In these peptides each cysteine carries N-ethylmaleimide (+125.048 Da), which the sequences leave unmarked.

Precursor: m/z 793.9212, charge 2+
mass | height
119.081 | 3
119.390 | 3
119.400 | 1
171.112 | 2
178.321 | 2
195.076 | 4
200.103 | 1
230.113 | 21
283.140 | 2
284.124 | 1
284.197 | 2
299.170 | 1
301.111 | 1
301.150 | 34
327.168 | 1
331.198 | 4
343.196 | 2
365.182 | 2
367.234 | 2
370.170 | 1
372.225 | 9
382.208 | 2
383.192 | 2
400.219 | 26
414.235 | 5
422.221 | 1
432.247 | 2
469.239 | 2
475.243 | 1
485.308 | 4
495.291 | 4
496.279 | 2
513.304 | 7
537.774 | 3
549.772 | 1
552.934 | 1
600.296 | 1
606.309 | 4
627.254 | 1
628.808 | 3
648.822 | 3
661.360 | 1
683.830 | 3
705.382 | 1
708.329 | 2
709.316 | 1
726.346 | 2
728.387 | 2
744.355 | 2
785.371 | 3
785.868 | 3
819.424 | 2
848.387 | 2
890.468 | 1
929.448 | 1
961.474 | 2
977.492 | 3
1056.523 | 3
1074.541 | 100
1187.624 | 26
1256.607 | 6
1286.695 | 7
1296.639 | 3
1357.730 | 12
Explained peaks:
171.11 internal AV
200.10 internal QA
230.11 b2+
283.14 b3-H2O+
284.12 b3-NH3+
284.20 internal AVI
299.17 internal QAV
301.15 b3+
331.20 y3+
370.17 internal PSAN
372.23 a4+
382.21 b4-H2O+
383.19 b4-NH3+
400.22 b4+
414.24 y4-H2O+
432.25 y4+
469.24 internal PSANV
485.31 a5+
495.29 b5-H2O+
496.28 b5-NH3+
513.30 b5+
537.77 y11++
606.31 y6+
705.38 y7+
819.42 y8+
890.47 y9+
977.49 y10+
1056.52 y11-H2O+
1074.54 y11+
1187.62 y12+
1286.70 y13+
1357.73 y14+
Best match: TQAVIPSANVSSTPSK
Probability correct: 99%
Runners-up: none
Modifications: none | Chemical formula: C67H115N19O25 | Mass error: -2.1 ppm | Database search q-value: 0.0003

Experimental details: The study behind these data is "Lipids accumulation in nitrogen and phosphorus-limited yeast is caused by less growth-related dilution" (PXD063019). The study covers Yarrowia lipolytica and Rhodotorula toruloides. The peptides result from digestion with trypsin. How were the ions fragmented? By HCD.